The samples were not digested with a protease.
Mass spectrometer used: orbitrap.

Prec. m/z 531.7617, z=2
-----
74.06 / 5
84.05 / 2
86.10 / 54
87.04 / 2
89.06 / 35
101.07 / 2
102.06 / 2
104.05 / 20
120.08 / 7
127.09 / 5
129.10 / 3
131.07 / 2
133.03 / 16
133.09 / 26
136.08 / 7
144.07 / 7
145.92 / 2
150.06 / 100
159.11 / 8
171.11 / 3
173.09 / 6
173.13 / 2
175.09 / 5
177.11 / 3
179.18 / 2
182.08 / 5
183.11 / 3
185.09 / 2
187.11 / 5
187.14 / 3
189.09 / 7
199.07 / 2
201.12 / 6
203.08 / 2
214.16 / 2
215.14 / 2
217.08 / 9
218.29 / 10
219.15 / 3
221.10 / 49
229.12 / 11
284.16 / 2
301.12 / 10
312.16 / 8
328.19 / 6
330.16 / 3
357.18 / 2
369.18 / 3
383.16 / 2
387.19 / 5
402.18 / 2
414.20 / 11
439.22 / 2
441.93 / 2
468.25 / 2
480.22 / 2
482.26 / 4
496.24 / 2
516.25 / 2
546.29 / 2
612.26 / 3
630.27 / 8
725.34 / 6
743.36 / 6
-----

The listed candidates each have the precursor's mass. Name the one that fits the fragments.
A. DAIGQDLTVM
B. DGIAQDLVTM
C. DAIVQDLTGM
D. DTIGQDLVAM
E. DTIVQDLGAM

Option D. b and y ions matched to peaks: 2 for A, 2 for B, 1 for C, 7 for D and 4 for E.

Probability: 99%
Fragment assignments: 74.06 (immonium T); 84.05 (immonium Q-NH3); 86.10 (immonium L/I); 101.07 (immonium Q); 104.05 (immonium M); 150.06 (y(1)+); 171.11 (int. IG); 187.14 (int. TI-CO); 189.09 (a(2)+); 199.07 (b(2)-H2O+); 201.12 (int. DL-CO); 203.08 (y(2)-H2O+); 215.14 (int. TI); 217.08 (b(2)+); 221.10 (y(2)+); 229.12 (int. DL); 301.12 (int. GQD); 312.16 (b(3)-H2O+); 328.19 (int. DLV); 330.16 (b(3)+); 357.18 (int. QDL); 369.18 (b(4)-H2O+); 387.19 (b(4)+); 414.20 (int. IGQD); 612.26 (b(6)-H2O+); 630.27 (b(6)+); 725.34 (b(7)-H2O+); 743.36 (b(7)+)